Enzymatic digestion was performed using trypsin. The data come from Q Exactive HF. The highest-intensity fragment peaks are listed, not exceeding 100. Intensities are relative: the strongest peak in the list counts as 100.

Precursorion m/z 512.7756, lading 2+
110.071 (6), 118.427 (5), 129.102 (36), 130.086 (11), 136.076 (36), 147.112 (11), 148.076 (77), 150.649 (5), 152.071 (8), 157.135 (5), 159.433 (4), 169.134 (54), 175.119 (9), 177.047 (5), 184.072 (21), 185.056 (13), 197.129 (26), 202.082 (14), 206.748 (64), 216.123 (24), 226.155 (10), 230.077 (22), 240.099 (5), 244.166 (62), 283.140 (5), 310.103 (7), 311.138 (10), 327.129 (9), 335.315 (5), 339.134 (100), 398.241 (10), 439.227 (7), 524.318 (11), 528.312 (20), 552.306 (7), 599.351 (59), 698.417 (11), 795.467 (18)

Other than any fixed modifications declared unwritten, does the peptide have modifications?
No, nothing to report.

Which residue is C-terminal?
Lysine (K)

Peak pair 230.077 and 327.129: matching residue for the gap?
A gap of 97.052 fits proline (P), residue mass 97.053.

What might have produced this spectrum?
NDPVAGGGLPK
Reliability: 99%

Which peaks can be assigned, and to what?
- 147.11: y1
- 244.17: y2
- 528.31: y6
- 599.35: y7
- 698.42: y8
- 795.47: y9
- 398.24: y9++
- 230.08: b2
- 327.13: b3
- 129.10: y1-H2O
- 130.09: y1-NH3
- 226.16: y2-H2O
- 310.10: b3-NH3
- 202.08: a2
- 439.23: internal PVAGGG